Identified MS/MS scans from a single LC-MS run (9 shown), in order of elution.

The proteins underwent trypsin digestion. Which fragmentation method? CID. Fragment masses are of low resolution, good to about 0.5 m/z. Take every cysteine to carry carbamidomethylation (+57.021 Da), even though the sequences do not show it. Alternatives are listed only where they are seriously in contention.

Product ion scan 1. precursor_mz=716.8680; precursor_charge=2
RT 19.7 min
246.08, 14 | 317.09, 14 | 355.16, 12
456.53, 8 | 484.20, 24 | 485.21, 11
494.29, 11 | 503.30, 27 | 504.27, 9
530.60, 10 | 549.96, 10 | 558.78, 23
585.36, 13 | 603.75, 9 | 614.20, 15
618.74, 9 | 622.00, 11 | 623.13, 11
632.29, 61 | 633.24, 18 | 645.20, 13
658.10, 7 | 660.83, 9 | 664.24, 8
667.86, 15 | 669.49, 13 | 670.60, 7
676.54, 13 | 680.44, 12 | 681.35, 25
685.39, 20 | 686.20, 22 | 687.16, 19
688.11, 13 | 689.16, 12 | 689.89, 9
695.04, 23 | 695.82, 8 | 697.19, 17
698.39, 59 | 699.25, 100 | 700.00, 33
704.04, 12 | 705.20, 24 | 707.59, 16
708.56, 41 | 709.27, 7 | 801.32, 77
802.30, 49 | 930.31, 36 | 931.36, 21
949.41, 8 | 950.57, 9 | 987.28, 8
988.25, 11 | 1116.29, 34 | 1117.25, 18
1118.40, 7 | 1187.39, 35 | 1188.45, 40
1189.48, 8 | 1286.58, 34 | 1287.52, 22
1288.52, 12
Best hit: RVVETTDEGEAVK, secure, 99%
Calculated mass: 1431.7205 Da
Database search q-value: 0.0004
Annotation:
b7 801.32
y6 632.29
b7 isotope 802.30
b8 930.31
b11 1187.39
b12 1286.58
b10 1116.29
y5 503.30
b4 484.20
b12 isotope 1287.52
b6 686.20
b8 isotope 931.36
b10 isotope 1117.25
y6 isotope 633.24
precursor-H2O++ 707.59
y6-H2O 614.20
y3 317.09
y2 246.08
b5 585.36
b3 355.16
b9++ 494.29
y5 isotope 504.27
b9 987.28
y9 949.41

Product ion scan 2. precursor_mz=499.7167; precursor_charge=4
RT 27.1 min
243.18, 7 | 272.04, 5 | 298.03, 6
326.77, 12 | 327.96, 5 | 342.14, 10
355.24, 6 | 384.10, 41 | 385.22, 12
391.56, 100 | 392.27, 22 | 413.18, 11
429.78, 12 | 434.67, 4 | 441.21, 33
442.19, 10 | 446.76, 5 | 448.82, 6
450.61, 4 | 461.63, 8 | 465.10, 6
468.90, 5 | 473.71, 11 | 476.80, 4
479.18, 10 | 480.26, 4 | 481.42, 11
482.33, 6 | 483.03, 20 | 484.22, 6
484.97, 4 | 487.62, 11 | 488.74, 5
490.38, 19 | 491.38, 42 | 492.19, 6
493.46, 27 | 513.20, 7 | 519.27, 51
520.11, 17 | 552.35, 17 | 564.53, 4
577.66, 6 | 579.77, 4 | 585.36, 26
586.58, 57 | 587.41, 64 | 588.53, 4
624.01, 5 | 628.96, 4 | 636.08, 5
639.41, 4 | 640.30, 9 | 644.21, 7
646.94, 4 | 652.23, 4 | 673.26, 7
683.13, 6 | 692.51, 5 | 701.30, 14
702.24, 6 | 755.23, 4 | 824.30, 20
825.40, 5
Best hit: LEVVGPGGDPEGGHGDDDHH, probable, 90%
Calculated mass: 1994.8355 Da
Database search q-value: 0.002
Annotation:
y11+++ 391.56
y11++ 586.58
y16+++ 519.27
b4 441.21
y18+++ 585.36
b9 824.30
y17+++ 552.35
y14++ 701.30
y9++ 473.71
b4 isotope 442.19
b3 342.14
b10++ 461.63
b2 243.18
y12++ 644.21
b9 isotope 825.40
b7 652.23

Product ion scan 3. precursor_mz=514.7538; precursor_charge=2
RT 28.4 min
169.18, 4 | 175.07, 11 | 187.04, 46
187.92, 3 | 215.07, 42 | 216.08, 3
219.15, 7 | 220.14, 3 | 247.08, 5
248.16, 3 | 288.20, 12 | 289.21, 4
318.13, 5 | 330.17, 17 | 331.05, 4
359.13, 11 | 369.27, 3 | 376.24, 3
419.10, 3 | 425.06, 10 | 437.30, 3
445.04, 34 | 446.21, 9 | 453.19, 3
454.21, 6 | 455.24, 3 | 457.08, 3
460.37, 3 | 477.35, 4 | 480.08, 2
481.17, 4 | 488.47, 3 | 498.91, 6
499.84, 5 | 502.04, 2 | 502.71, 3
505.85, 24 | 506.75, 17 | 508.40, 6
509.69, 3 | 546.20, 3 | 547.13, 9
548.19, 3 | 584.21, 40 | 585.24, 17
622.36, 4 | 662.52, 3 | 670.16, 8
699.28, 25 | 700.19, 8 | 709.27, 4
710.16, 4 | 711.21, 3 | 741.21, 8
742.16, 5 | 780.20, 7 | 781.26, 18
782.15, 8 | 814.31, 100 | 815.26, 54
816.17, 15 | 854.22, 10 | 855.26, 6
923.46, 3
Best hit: DVDDPQALR, secure, 99%
Calculated mass: 1027.4934 Da
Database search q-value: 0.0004
Annotation:
y7 814.31
y7 isotope 815.26
a2 187.04
b2 215.07
y5 584.21
b4 445.04
y6 699.28
precursor-H2O++ 505.85
b3 330.17
y5 isotope 585.24
y2 288.20
y3 359.13
y1 175.07
b8 854.22
b4 isotope 446.21
b6 670.16
y6 isotope 700.19
b7 741.21
b8 isotope 855.26

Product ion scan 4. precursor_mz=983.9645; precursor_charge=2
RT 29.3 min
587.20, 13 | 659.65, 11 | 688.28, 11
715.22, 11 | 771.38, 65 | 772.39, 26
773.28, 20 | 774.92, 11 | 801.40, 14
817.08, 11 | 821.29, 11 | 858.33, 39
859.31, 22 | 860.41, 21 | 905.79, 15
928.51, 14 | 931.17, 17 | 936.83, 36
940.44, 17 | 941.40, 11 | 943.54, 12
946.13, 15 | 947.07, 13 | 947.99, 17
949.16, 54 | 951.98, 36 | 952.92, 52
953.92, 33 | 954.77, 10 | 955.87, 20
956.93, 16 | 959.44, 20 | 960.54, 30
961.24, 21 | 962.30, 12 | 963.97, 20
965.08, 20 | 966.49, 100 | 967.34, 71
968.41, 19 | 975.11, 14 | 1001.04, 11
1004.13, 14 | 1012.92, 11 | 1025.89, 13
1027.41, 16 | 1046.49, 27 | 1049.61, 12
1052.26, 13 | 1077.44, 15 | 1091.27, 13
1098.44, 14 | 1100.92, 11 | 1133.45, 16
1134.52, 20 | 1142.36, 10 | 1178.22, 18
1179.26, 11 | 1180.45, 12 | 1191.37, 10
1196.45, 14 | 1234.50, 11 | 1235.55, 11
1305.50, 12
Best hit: TSGSEEAATSSTSPSPTTLR, probable, 90%
Calculated mass: 1965.9127 Da
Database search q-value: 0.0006
Annotation:
y7 771.38
y8 858.33
y10 1046.49
y7 isotope 772.39
y8 isotope 859.31
y9 959.44
y11 1133.45
b13 1196.45
precursor-H2O++ 975.11
y5 587.20
y13 1305.50
y12 1234.50
b8-H2O 715.22

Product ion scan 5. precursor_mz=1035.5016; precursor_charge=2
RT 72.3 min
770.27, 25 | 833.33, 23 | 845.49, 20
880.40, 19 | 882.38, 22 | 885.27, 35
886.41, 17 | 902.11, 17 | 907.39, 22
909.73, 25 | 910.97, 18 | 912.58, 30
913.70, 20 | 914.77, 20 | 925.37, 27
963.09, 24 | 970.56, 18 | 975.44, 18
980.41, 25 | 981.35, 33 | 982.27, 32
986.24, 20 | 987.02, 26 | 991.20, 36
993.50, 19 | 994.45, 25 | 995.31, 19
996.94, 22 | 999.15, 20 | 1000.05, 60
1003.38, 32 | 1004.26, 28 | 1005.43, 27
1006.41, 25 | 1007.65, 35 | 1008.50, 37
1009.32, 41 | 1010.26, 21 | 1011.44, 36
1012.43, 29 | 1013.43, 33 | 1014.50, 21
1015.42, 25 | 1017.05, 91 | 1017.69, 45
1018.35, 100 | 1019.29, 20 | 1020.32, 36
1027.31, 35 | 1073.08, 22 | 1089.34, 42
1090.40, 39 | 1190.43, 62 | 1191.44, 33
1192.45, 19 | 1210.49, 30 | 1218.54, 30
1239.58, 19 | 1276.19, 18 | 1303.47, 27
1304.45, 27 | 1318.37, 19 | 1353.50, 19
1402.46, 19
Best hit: YFVEEVITGFDETDLHR, probable, 90%
Calculated mass: 2068.9742 Da
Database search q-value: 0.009
Annotation:
y10 1190.43
y9 1089.34
y7 885.27
b8 981.35
y10 isotope 1191.44
y11 1303.47
y11 isotope 1304.45
y6 770.27
y12 1402.46
b7 880.40
y7 isotope 886.41

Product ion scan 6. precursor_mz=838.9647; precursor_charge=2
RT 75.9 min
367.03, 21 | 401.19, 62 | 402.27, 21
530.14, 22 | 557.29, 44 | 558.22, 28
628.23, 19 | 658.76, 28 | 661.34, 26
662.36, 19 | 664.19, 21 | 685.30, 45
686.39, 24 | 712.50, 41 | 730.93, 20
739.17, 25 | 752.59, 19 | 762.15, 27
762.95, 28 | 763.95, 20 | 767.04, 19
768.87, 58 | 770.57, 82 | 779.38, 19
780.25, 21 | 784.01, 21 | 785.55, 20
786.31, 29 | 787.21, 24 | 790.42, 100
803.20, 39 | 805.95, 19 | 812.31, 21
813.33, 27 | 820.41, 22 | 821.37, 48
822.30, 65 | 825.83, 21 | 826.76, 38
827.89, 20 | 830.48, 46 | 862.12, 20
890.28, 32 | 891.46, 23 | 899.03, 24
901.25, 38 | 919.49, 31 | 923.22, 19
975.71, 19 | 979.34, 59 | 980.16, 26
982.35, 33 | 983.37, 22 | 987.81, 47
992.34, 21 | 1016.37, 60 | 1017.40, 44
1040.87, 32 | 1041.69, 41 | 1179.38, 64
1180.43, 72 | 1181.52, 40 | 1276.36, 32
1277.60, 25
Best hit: ISLALYDDTGAGVLIR, secure, 99%
Calculated mass: 1675.9145 Da
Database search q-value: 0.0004
Annotation:
y11 1179.38
y3 401.19
y10 1016.37
y7 685.30
y10 isotope 1017.40
y5 557.29
y9 901.25
b13 1276.36
y8 786.31
b6 661.34
y7 isotope 686.39
y3 isotope 402.27
b4-H2O 367.03
b9 992.34
y6 628.23

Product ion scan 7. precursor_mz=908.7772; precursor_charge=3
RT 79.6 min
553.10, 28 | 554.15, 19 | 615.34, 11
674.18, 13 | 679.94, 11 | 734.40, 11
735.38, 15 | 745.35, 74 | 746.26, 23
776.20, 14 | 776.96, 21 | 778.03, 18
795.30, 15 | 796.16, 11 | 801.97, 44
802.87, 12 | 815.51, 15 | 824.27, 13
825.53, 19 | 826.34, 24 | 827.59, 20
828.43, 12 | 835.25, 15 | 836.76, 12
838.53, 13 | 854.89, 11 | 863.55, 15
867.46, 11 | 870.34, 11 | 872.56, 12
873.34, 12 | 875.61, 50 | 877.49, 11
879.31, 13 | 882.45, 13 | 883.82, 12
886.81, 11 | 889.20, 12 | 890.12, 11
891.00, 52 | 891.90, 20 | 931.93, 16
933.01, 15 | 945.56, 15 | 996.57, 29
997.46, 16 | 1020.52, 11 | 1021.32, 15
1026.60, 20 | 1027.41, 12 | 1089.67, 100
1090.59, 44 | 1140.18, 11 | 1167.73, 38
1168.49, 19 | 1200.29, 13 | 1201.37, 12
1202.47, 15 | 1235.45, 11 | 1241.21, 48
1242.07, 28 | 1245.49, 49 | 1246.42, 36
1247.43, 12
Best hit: NEFGVWEIFLPNNADGSPAIPHGSR, probable, 90%
Calculated mass: 2723.3092 Da
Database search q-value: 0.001
Annotation:
y20++ 1089.67
y15++ 745.35
y17++ 875.61
y23++ 1241.21
y16++ 801.97
y22++ 1167.73
y19++ 996.57
y5 553.10
y18++ 931.93

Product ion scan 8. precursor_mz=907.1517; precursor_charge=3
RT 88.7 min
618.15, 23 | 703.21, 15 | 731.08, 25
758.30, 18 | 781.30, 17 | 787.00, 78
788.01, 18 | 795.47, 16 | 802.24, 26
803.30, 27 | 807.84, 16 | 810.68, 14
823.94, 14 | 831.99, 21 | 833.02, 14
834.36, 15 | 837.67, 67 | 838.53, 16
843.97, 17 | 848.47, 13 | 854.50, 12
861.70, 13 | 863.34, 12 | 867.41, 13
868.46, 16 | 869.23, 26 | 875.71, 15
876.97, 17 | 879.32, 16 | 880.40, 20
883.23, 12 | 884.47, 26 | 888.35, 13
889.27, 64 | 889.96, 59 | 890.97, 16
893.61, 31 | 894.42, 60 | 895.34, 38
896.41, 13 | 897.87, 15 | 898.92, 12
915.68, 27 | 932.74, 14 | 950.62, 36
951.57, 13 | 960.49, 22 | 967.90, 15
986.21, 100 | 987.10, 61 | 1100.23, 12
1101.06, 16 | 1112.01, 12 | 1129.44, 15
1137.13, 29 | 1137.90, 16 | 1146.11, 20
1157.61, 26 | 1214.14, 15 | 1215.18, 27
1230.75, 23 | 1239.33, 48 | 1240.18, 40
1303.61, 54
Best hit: EYLDDIAILTGGTVIRDEVGLTLDK, probable, 90%
Calculated mass: 2718.4327 Da
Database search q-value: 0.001
Annotation:
y19++ 986.21
y15++ 787.00
y16++ 837.67
y17++ 894.42
y18++ 950.62
y22++ 1157.61
y23++ 1214.14
y21++ 1100.23

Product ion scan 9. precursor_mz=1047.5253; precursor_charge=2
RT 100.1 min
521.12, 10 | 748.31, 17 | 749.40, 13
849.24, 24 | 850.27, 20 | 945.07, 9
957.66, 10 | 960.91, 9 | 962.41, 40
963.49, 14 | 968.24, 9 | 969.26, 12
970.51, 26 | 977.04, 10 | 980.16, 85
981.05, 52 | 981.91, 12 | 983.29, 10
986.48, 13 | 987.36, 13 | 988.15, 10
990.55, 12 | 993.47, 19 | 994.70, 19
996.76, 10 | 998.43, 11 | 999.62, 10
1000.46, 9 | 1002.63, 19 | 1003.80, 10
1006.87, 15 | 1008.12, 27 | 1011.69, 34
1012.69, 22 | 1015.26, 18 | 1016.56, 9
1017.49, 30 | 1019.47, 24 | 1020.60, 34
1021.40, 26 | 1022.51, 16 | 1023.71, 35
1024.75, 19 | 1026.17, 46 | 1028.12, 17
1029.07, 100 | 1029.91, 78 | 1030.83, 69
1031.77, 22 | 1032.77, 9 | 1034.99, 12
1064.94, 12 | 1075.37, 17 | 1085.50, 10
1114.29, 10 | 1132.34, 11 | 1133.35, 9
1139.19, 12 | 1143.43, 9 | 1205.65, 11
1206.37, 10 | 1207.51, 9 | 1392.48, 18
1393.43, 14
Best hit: TWVDSLGEMILTNLTTGDK, probable, 90%
Calculated mass: 2093.0351 Da
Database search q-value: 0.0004
Annotation:
y9 962.41
y8 849.24
b9 1019.47
y13 1392.48
y7 748.31
y10 1075.37
y13 isotope 1393.43
y9 isotope 963.49
b10 1132.34
y11 1206.37
y5 521.12
y11 isotope 1207.51
b10 isotope 1133.35